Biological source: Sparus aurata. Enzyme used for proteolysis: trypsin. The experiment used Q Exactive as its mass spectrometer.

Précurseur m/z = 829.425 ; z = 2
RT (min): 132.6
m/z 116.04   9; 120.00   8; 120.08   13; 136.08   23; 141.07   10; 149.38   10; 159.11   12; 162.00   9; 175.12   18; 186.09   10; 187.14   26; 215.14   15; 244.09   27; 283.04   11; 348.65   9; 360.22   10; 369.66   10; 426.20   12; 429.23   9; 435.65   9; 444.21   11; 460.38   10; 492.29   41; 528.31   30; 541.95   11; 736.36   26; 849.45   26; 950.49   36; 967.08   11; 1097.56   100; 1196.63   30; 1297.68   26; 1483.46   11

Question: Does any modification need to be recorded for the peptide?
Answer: Negative.

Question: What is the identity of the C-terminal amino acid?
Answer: It is arginine (R).

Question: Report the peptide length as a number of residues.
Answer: It has 15 residues.

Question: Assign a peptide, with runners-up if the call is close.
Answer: SSSVTVFTLEDGFIR
Conf.: very high

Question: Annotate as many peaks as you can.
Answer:
ion	m/z
immonium F	120.08
y1	175.12
internal TL-CO	187.14
internal TL	215.14
b3-H2O	244.09
b5-H2O	444.21
y4	492.29
y6	736.36
y7	849.45
y8	950.49
y9	1097.56
y10	1196.63
y11	1297.68

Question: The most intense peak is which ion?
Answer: m/z 1097.56 is identified as y9, representing the last 9 residues (FTLEDGFIR), charge 1+.

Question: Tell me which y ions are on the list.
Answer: y1, y4, y6, y7, y8, y9, y10 and y11.